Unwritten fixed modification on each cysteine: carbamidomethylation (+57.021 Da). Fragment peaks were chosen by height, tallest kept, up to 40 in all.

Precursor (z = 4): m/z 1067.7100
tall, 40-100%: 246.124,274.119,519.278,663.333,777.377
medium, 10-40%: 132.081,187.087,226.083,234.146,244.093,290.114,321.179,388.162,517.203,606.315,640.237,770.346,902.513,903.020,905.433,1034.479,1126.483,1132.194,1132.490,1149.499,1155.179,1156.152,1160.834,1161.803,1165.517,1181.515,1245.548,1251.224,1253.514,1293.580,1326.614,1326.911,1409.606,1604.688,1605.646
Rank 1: SWNEGTLSGQSSESGIEEELHHESGQYQM[Oxidation]EQNGSPTSSK
Confidence: fairly confident
Alternative assignments: -
Formula: C174H263N51O73S
Theoretical neutral mass: 4266.8156 Da
Precursor error: -1.1 ppm
Intensity explained: 63%
Protein match: Raftlin-2 (RFTN2, Q52LD8)
Species: Homo sapiens
Neutral mass: 4266.811 Da
Matched peaks:
b2 274.119
y5 519.278
a2 246.124
y7 663.333
y8 777.377
int(NE) 244.093
y10 1034.479
y32^3 1160.834
y9 905.433
b3 388.162
b4 517.203
y3 321.179
int(NE-18) 226.083
y25^2 1409.606
y2 234.146
y35^3 1251.224
y11 1181.515
y6 606.315
b7-18 770.346
y29^2 1604.688

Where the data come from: Sample origin: Homo sapiens. Proteins were subjected to digestion with trypsin. The experiment used HCD for fragmentation.